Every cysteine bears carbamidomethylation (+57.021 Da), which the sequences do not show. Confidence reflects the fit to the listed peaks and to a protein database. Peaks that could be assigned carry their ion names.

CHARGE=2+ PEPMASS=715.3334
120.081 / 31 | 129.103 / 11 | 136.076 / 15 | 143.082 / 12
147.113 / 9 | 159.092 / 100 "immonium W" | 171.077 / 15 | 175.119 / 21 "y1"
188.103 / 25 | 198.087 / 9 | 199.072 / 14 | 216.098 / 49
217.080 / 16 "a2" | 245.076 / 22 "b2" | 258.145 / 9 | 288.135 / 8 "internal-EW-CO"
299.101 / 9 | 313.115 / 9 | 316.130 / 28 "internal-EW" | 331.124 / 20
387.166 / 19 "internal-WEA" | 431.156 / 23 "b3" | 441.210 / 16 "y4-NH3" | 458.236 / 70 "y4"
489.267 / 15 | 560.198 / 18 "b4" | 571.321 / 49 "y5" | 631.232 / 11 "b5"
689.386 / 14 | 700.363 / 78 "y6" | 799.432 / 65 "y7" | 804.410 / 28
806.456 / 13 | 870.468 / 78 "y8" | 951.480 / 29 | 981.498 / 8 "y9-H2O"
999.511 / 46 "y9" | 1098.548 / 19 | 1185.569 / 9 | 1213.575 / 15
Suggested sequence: DEWEAVELPGER
How sure: 0.99
Error: +0.1 ppm | Cleavages seen: 8 of 11 | From protein: CREG-like beta-barrel domain-containing protein (BJF96_g3752, A0A444S400) | Position in protein: 314-325 | Precursor neutral mass: 1428.652 Da | Order not shown by the fragments: D1-E2, P9-E11

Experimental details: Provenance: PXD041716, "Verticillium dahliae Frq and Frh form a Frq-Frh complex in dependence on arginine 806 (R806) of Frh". Organism(s): Verticillium dahliae JR2. Protein digestion was performed with trypsin. Acquired on Q Exactive HF. Peaks come from MaxQuant's processed lists, in which most multiply charged fragments are given as 1+.